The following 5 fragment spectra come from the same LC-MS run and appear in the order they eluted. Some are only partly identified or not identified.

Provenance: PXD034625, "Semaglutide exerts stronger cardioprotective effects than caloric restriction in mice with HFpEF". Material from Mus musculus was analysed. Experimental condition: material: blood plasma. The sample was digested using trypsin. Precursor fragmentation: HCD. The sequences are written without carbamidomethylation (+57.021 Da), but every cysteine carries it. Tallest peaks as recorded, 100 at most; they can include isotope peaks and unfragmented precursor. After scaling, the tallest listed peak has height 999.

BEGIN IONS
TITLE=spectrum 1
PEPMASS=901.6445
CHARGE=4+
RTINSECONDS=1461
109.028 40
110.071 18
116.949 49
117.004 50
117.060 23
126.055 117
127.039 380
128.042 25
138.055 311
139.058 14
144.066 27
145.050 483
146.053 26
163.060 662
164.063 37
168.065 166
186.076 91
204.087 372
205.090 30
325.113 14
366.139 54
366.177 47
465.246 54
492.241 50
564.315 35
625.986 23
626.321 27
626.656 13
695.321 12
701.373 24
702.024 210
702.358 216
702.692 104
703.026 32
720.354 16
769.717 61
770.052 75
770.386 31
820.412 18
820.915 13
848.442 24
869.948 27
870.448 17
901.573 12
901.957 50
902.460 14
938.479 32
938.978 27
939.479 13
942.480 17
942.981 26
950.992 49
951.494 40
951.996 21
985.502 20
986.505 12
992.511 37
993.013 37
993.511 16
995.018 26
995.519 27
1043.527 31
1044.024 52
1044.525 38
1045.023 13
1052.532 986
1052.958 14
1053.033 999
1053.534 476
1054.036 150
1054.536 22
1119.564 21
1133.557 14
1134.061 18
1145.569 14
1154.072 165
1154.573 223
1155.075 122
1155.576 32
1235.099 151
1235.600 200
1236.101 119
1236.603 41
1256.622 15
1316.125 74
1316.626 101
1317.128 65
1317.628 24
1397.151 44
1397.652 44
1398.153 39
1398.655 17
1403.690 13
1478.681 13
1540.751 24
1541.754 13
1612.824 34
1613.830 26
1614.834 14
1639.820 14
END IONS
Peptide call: DIHVVHFHGQTLLDN[+1702.5813]R - probable
Labelled peaks:
m/z 1053.03: Y1++ 13C
m/z 1052.53: Y1++
m/z 1053.53: Y1++ 13C2
m/z 204.09: HexNAc oxonium
m/z 138.06: HexNAc fragment oxonium
m/z 1154.57: Y2++ 13C
m/z 702.36: Y1+++ 13C
m/z 702.02: Y1+++
m/z 1235.60: Y3++ 13C
m/z 168.07: HexNAc-2H2O oxonium
m/z 1154.07: Y2++
m/z 1235.10: Y3++
m/z 1054.04: Y1++ 13C3
m/z 1155.08: Y2++ 13C2
m/z 1236.10: Y3++ 13C2
m/z 702.69: Y1+++ 13C2
m/z 1316.63: Y4++ 13C
m/z 186.08: HexNAc-H2O oxonium
m/z 770.05: Y2+++ 13C
m/z 1316.13: Y4++
m/z 1317.13: Y4++ 13C2
m/z 769.72: Y2+++
m/z 366.14: HexHexNAc oxonium
m/z 465.25: b(4)+
m/z 950.99: Y0++
m/z 366.18: b(3)+
m/z 1397.65: Y5++ 13C
m/z 1397.15: Y5++
m/z 1236.60: Y3++ 13C3
m/z 951.49: Y0++ 13C
m/z 1398.15: Y5++ 13C2
m/z 564.32: b(5)+
m/z 1612.82: b(14)+
m/z 1155.58: Y2++ 13C3
m/z 703.03: Y1+++ 13C3
m/z 770.39: Y2+++ 13C2
m/z 205.09: HexNAc oxonium 13C
m/z 144.07: HexNAc fragment oxonium
m/z 1613.83: b(14)+ 13C
m/z 701.37: b(6)+
m/z 848.44: b(7)+
m/z 1317.63: Y4++ 13C3
m/z 952.00: Y0++ 13C2
m/z 985.50: b(8)+
m/z 110.07: imm. H
m/z 1398.66: Y5++ 13C3
m/z 1614.83: b(14)+ 13C2
m/z 139.06: HexNAc fragment oxonium 13C
m/z 986.51: b(8)+ 13C

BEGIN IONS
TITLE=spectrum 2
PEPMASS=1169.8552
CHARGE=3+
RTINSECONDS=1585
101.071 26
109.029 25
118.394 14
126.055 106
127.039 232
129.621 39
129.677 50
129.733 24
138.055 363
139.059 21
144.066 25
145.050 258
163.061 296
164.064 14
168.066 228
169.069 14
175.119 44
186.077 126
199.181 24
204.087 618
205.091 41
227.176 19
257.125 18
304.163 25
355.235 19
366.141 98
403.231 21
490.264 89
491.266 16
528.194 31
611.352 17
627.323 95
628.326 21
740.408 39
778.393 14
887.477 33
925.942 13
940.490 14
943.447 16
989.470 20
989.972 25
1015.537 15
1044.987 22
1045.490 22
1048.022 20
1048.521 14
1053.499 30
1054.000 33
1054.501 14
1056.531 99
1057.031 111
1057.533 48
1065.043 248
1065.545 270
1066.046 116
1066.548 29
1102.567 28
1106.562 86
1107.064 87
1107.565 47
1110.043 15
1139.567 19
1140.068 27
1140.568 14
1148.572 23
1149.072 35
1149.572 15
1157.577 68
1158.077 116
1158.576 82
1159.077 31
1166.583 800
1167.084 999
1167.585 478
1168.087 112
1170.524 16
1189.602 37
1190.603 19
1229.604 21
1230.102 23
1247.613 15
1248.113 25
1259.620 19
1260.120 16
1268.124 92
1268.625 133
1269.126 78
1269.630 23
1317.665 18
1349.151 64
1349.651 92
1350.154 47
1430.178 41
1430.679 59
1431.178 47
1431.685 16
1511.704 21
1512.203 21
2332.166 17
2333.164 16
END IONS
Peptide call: LLQQQSN[+1378.4757]QSSQFLHSVER - probable
Labelled peaks:
m/z 1167.08: Y1++ 13C
m/z 1166.58: Y1++
m/z 204.09: HexNAc oxonium
m/z 1167.59: Y1++ 13C2
m/z 138.06: HexNAc fragment oxonium
m/z 1065.55: Y0++ 13C
m/z 1065.04: Y0++
m/z 168.07: HexNAc-2H2O oxonium
m/z 1268.63: Y2++ 13C
m/z 186.08: HexNAc-H2O oxonium
m/z 1066.05: Y0++ 13C2
m/z 1168.09: Y1++ 13C3
m/z 366.14: HexHexNAc oxonium
m/z 627.32: y(5)+
m/z 1268.12: Y2++
m/z 1349.65: Y3++ 13C
m/z 490.26: y(4)+
m/z 1269.13: Y2++ 13C2
m/z 1349.15: Y3++
m/z 1430.68: Y4++ 13C
m/z 1350.15: Y3++ 13C2
m/z 1431.18: Y4++ 13C2
m/z 175.12: y(1)+
m/z 205.09: HexNAc oxonium 13C
m/z 1430.18: Y4++
m/z 740.41: y(6)+
m/z 1189.60: y(10)+
m/z 887.48: y(7)+
m/z 528.19: Hex2HexNAc oxonium
m/z 1066.55: Y0++ 13C3
m/z 1102.57: y(9)+
m/z 101.07: imm. Q
m/z 144.07: HexNAc fragment oxonium
m/z 304.16: y(2)+
m/z 199.18: a(2)+
m/z 1269.63: Y2++ 13C3
m/z 403.23: y(3)+
m/z 628.33: y(5)+ 13C
m/z 139.06: HexNAc fragment oxonium 13C
m/z 355.24: b(3)+
m/z 227.18: b(2)+
m/z 1190.60: y(10)+ 13C
m/z 257.13: internal QQ
m/z 1317.67: y(11)+
m/z 2332.17: Y1+
m/z 611.35: b(5)+
m/z 1431.69: Y4++ 13C3
m/z 2333.16: Y1+ 13C
m/z 491.27: y(4)+ 13C
m/z 943.45: y(16)-NH3++
m/z 1015.54: y(8)+
m/z 940.49: b(8)+
m/z 169.07: HexNAc-2H2O oxonium 13C

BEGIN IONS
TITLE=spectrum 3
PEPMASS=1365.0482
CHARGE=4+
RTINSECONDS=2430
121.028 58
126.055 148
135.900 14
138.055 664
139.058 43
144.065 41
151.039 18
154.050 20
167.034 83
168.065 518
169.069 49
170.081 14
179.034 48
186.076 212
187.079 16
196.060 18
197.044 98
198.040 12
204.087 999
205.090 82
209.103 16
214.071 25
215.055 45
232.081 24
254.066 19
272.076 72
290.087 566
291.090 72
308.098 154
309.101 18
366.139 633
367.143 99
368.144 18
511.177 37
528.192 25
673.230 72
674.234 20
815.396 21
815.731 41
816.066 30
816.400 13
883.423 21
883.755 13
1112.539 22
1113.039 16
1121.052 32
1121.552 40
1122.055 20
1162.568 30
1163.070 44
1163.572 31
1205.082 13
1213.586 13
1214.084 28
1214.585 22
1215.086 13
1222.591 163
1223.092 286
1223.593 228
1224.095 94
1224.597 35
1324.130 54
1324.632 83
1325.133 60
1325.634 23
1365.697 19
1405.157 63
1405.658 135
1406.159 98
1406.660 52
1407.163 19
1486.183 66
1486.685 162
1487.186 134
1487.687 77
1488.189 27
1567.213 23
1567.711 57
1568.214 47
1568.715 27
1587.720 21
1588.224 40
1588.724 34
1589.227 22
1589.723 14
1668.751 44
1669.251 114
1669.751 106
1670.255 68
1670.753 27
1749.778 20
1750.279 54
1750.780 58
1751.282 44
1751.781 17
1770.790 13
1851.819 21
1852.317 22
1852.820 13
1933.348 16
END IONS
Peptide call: no reliable match

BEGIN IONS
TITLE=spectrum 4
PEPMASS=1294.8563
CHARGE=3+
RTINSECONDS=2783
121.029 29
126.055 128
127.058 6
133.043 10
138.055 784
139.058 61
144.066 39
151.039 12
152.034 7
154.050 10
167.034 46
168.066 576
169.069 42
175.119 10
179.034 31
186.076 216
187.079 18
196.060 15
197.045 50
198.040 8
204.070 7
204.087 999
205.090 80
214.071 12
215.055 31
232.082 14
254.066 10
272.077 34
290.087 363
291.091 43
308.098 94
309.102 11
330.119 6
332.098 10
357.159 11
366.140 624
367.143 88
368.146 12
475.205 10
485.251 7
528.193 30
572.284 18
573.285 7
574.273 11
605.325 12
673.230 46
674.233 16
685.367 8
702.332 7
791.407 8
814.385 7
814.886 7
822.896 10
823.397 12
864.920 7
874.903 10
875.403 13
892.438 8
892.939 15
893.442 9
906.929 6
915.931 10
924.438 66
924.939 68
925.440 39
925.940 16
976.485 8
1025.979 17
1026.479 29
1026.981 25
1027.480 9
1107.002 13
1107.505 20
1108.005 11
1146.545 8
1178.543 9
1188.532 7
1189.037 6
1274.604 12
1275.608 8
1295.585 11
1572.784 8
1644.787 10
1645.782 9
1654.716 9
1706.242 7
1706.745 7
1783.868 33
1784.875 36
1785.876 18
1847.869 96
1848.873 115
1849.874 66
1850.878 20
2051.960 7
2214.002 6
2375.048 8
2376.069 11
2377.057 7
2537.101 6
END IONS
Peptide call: VPM[+15.9949]MVQSGN[+2236.7623]ISYFR via the M+1 peak - probable
Labelled peaks:
m/z 204.09: HexNAc oxonium
m/z 138.06: HexNAc fragment oxonium
m/z 366.14: HexHexNAc oxonium
m/z 168.07: HexNAc-2H2O oxonium
m/z 290.09: NeuGc-H2O oxonium
m/z 186.08: HexNAc-H2O oxonium
m/z 1848.87: Y1+ 13C
m/z 1847.87: Y1+
m/z 308.10: NeuGc oxonium
m/z 367.14: HexHexNAc oxonium 13C
m/z 205.09: HexNAc oxonium 13C
m/z 924.94: Y1++ 13C
m/z 924.44: Y1++
m/z 1849.87: Y1+ 13C2
m/z 139.06: HexNAc fragment oxonium 13C
m/z 291.09: NeuGc-H2O oxonium 13C
m/z 169.07: HexNAc-2H2O oxonium 13C
m/z 925.44: Y1++ 13C2
m/z 144.07: HexNAc fragment oxonium
m/z 528.19: Hex2HexNAc oxonium
m/z 1026.48: Y2++ 13C
m/z 1026.98: Y2++ 13C2
m/z 1850.88: Y1+ 13C3
m/z 1107.51: Y3++ 13C
m/z 572.28: y(4)+
m/z 187.08: HexNAc-H2O oxonium 13C
m/z 1025.98: Y2++
m/z 925.94: Y1++ 13C3
m/z 1107.00: Y3++
m/z 823.40: Y0++ 13C
m/z 368.15: HexHexNAc oxonium 13C2
m/z 574.27: b(5)+
m/z 309.10: NeuGc oxonium 13C
m/z 1108.01: Y3++ 13C2
m/z 1644.79: Y0+
m/z 822.90: Y0++
m/z 475.21: b(4)+
m/z 1645.78: Y0+ 13C
m/z 1027.48: Y2++ 13C3
m/z 573.29: y(4)+ 13C

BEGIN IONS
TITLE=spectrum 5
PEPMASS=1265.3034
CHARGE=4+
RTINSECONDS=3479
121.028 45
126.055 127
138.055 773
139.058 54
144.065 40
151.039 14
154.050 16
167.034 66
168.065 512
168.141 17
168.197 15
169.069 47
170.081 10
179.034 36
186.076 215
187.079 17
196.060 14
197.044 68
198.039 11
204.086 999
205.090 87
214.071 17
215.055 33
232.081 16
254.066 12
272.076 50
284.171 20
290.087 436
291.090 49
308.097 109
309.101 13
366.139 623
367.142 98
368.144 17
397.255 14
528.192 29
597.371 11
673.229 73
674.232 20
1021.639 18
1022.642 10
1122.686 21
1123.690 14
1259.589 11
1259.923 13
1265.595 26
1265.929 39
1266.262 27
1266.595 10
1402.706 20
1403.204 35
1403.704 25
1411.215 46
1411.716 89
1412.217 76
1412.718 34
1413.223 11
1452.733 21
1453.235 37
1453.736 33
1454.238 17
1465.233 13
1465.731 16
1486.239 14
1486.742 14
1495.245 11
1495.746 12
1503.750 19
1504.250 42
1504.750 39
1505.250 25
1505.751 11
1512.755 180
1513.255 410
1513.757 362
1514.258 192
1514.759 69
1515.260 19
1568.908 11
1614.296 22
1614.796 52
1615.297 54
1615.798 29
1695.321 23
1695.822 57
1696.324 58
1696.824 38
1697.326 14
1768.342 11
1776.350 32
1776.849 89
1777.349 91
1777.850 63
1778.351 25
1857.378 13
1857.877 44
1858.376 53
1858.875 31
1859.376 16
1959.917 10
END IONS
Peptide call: DLFTN[+2236.7623]QSDFADTTKDTPLTLTVLHK - probable
Labelled peaks:
m/z 204.09: HexNAc oxonium
m/z 138.06: HexNAc fragment oxonium
m/z 366.14: HexHexNAc oxonium
m/z 168.07: HexNAc-2H2O oxonium
m/z 290.09: NeuGc-H2O oxonium
m/z 1513.26: Y1++ 13C
m/z 1513.76: Y1++ 13C2
m/z 186.08: HexNAc-H2O oxonium
m/z 1514.26: Y1++ 13C3
m/z 1512.76: Y1++
m/z 308.10: NeuGc oxonium
m/z 367.14: HexHexNAc oxonium 13C
m/z 1777.35: Y4++ 13C2
m/z 1411.72: Y0++ 13C
m/z 1776.85: Y4++ 13C
m/z 205.09: HexNAc oxonium 13C
m/z 1412.22: Y0++ 13C2
m/z 1777.85: Y4++ 13C3
m/z 1696.32: Y3++ 13C2
m/z 1695.82: Y3++ 13C
m/z 139.06: HexNAc fragment oxonium 13C
m/z 1615.30: Y2++ 13C2
m/z 1858.38: Y5++ 13C2
m/z 1614.80: Y2++ 13C
m/z 291.09: NeuGc-H2O oxonium 13C
m/z 169.07: HexNAc-2H2O oxonium 13C
m/z 1411.22: Y0++
m/z 1857.88: Y5++ 13C
m/z 144.07: HexNAc fragment oxonium
m/z 1696.82: Y3++ 13C3
m/z 1412.72: Y0++ 13C3
m/z 1776.35: Y4++
m/z 1858.88: Y5++ 13C3
m/z 1615.80: Y2++ 13C3
m/z 528.19: Hex2HexNAc oxonium
m/z 1695.32: Y3++
m/z 1614.30: Y2++
m/z 1122.69: y(10)+
m/z 284.17: y(2)+
m/z 1021.64: y(9)+
m/z 187.08: HexNAc-H2O oxonium 13C
m/z 368.14: HexHexNAc oxonium 13C2
m/z 1123.69: y(10)+ 13C
m/z 397.26: y(3)+
m/z 1857.38: Y5++
m/z 309.10: NeuGc oxonium 13C
m/z 597.37: y(5)+
m/z 1022.64: y(9)+ 13C